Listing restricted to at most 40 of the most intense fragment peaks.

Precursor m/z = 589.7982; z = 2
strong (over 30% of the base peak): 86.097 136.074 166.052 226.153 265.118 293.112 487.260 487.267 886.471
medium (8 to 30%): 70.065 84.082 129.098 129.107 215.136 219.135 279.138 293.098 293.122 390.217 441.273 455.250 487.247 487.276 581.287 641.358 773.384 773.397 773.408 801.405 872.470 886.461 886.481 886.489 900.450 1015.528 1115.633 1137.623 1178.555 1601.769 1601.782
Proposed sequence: YEINATPKGW
Assignment confidence: 99%
Modifications: none
Chemical formula: C55H79N13O16
Theoretical neutral mass: 1177.5768 Da
Intensity explained: 47%
Bond coverage: 5 of 9
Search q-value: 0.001
Precursor neutral mass: 1177.582 Da
Peak annotations:
70.065: imm. P
84.082: imm. K-NH3
86.097: imm. L/I
136.074: imm. Y
265.118: a2
293.112: b2
390.217: y3
487.267: y4
581.287: precursor-NH3^2+
773.397: y7
886.481: y8
900.450: b8-NH3
1015.528: y9

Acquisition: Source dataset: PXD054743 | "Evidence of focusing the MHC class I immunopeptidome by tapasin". The origin of the sample is Homo sapiens. The sample: strain: LCL 721.220; material: B-lymphoblast cell line; genotype: HLA-B*44:02 with tapasin; extract: MHC class I immunoaffinity purified peptides, acid eluted; fraction: 6. No enzymatic digestion preceded the measurement of these peptides. MS/MS acquired on TripleTOF 5600.